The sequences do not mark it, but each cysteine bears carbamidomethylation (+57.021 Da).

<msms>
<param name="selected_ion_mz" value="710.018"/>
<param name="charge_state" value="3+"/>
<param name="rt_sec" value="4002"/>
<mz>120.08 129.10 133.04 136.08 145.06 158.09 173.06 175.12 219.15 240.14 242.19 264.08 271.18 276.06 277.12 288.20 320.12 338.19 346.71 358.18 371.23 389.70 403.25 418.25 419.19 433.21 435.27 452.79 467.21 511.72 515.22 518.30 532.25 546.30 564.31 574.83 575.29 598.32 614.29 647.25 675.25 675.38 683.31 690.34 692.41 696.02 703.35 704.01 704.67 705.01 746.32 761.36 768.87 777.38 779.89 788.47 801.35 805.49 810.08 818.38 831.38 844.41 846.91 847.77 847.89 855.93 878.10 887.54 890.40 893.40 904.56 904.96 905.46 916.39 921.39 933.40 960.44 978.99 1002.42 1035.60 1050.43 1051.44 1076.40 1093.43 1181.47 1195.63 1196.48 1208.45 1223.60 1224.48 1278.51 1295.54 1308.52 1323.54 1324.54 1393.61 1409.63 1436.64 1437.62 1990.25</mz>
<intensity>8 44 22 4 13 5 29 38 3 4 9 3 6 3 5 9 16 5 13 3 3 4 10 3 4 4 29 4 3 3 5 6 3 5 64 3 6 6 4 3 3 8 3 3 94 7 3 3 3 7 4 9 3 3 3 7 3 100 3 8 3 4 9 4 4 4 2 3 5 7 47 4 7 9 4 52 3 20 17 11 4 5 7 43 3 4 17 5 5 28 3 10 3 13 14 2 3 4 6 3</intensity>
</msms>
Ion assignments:
- 175.12: y(1) +R
- 288.20: y(2) +L
- 435.27: y(3) +F
- 564.31: y(4) +E
- 692.41: y(5) +K
- 346.71: y(5) 2+
- 805.49: y(6) +L
- 403.25: y(6) 2+
- 904.56: y(7) +V
- 452.79: y(7) 2+
- 1035.60: y(8) +M
- 518.30: y(8) 2+
- 1195.63: y(9) +C
- 598.32: y(9) 2+
- 777.38: y(12) 2+ +QDD
- 904.96: y(14) 2+ +VR
- 173.06: b(1) +[+43.0058]-E
- 320.12: b(2) +F
- 419.19: b(3) +V
- 575.29: b(4) +R
- 703.35: b(5) +Q
- 818.38: b(6) +D
- 933.40: b(7) +D
- 467.21: b(7) 2+
- 1093.43: b(8) +C
- 1224.48: b(9) +M
- 1323.54: b(10) +V
- 158.09: y(1)-NH3
- 271.18: y(2)-NH3
- 418.25: y(3)-NH3
- 546.30: y(4)-H2O
- 675.38: y(5)-NH3
- 338.19: y(5)-NH3 2+
- 788.47: y(6)-NH3
- 887.54: y(7)-NH3
- 768.87: y(12)-NH3 2+
- 846.91: y(13)-NH3 2+
- 801.35: b(6)-NH3
- 916.39: b(7)-NH3
- 1076.40: b(8)-NH3
- 145.06: a(1)
- 1196.48: a(9)
- 1295.54: a(10)
- 704.01: parent-H2O 3+
- 242.19: int LK
- 276.06: int DC
- 277.12: int EF
- 371.23: int LKE
- 515.22: int RQDD
- 120.08: F immonium
- 133.04: C(cam) immonium
- 905.46: y(14) 2+ isotope
- 1324.54: b(10) isotope
Best hit: [+43.0058]-EFVRQDDCMVLKEFLR - 99%
PTMs: carbamylation on the N-terminus | Molecular formula: C92H146N26O28S2 | Monoisotopic mass: 2127.0241 Da | Bonds covered: 15 of 15 | Protein's organism: Homo sapiens | Precursor neutral mass: 2127.032 Da

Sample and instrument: Sample source (organism): Homo sapiens. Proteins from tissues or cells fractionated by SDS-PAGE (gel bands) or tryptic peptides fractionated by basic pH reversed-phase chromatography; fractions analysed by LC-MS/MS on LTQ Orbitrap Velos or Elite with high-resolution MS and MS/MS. The sample: clinical group: histologically normal; time: adult; material: natural killer cells; extract: basic reversed-phase peptide fractionation; method: basic reversed-phase fractionation, LTQ Orbitrap Elite; fraction: 16. Digestion enzyme: trypsin. Fragmentation | HCD.